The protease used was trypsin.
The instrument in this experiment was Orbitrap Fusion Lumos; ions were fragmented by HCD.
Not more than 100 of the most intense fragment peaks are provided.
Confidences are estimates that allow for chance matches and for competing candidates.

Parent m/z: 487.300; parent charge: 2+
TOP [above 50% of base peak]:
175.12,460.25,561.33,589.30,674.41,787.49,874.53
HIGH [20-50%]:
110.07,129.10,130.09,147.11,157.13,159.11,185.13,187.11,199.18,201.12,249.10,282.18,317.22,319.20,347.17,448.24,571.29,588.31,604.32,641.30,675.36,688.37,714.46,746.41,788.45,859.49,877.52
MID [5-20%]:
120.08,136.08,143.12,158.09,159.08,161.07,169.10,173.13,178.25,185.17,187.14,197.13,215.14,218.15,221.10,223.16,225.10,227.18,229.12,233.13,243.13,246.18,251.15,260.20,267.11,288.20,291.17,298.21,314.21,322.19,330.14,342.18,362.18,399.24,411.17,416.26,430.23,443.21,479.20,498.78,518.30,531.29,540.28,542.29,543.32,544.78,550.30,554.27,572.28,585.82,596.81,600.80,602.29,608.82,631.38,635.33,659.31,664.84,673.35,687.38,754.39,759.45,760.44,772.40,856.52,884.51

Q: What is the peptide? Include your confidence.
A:
* VSLLIETAK (prob. 99%)

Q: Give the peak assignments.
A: 147.11 -> y1 | 218.15 -> y2 | 319.20 -> y3 | 448.24 -> y4 | 561.33 -> y5 | 674.41 -> y6 | 787.49 -> y7 | 874.53 -> y8 | 187.11 -> b2 | 129.10 -> y1-H2O | 130.09 -> y1-NH3 | 201.12 -> y2-NH3 | 430.23 -> y4-H2O | 856.52 -> y8-H2O | 169.10 -> b2-H2O | 282.18 -> b3-H2O | 159.11 -> a2
Probable co-eluting peptide: IAHSYSLVELGDR (3+, m/z 487.26): 175.12 -> y1 | 185.13 -> b2 | 322.19 -> b3 | 347.17 -> y3 | 460.25 -> y4 | 572.28 -> b5 | 589.30 -> y5 | 659.31 -> b6 | 688.37 -> y6 | 772.40 -> b7